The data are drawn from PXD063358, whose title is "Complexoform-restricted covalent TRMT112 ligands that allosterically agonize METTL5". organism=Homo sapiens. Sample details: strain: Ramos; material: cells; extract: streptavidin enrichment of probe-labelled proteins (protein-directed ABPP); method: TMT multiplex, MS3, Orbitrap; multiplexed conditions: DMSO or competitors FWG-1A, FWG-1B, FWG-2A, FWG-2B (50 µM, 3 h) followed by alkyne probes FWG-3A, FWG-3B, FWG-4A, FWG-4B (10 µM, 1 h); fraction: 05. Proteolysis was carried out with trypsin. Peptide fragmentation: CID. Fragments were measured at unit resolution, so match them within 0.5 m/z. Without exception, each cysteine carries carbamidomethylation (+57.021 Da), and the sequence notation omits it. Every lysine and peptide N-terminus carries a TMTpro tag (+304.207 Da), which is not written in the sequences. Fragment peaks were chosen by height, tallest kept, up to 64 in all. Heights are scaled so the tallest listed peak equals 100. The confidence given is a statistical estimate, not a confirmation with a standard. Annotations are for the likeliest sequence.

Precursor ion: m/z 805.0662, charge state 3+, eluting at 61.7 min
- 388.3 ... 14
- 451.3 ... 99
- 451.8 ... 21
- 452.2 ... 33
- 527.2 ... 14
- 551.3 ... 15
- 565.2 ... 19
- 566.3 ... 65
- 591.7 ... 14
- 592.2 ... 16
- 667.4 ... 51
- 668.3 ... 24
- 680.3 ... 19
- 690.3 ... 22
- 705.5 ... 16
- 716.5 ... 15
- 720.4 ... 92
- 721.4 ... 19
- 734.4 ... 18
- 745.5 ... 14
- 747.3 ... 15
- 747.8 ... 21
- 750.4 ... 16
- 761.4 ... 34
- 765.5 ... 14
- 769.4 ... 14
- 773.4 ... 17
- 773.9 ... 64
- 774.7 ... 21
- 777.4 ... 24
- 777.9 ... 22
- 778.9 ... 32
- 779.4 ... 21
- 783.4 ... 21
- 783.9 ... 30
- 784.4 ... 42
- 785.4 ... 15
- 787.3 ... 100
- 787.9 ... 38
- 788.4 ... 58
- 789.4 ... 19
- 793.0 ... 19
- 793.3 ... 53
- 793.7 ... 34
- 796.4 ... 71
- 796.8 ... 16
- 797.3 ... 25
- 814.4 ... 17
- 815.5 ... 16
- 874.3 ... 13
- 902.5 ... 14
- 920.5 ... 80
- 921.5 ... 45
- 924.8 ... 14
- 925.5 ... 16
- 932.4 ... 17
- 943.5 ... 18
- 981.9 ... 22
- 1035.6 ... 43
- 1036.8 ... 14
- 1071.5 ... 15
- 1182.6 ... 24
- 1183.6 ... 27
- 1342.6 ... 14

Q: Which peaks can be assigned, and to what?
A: y1 451.3; y2 566.3; b8^2+ 591.7; y3 667.4; y3 isotope 668.3; b4 720.4; b4 isotope 721.4; y9^2+ 747.8; y10^2+ 796.8; y4 814.4; b6-H2O 902.5; b6 920.5; b6 isotope 921.5; y5 943.5; b14^2+ 981.9; b7 1035.6; b7 isotope 1036.8; y6 1071.5; b8 1182.6; b9 1342.6

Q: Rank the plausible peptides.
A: SQTVTVDFCQEM[+15.9949]TDK
Est. probability: 0.99